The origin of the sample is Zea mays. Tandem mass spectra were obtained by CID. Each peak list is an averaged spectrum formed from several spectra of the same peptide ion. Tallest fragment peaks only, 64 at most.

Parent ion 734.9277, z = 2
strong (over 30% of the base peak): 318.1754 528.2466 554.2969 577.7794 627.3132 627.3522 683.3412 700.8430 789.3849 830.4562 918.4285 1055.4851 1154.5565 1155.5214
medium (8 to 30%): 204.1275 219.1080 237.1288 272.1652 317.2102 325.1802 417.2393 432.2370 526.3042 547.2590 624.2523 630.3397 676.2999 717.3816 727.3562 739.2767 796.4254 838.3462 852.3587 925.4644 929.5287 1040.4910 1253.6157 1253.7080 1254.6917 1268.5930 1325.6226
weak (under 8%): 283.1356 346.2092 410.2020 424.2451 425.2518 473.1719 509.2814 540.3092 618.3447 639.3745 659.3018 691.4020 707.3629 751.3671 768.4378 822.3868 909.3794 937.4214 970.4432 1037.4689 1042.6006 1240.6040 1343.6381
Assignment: SKPNLVLSNIDLR - 0.90
PTMs: none | Intensity explained: 14% | Backbone bonds with an ion: 7 of 12 | Order not fixed by the main ion series: P3-N4, N9-R13
Assigned peaks: 630.3397 y_5; 717.3816 y_6; 830.4562 y_7; 929.5287 y_8; 1042.6006 y_9; 1253.7080 y_11; 627.3522 y_11(2+); 691.4020 y_12(2+); 540.3092 b_5; 639.3745 b_6; 618.3447 y_11-H2O(2+); 410.2020 b_4-NH3; 1254.6917 y_11 M+1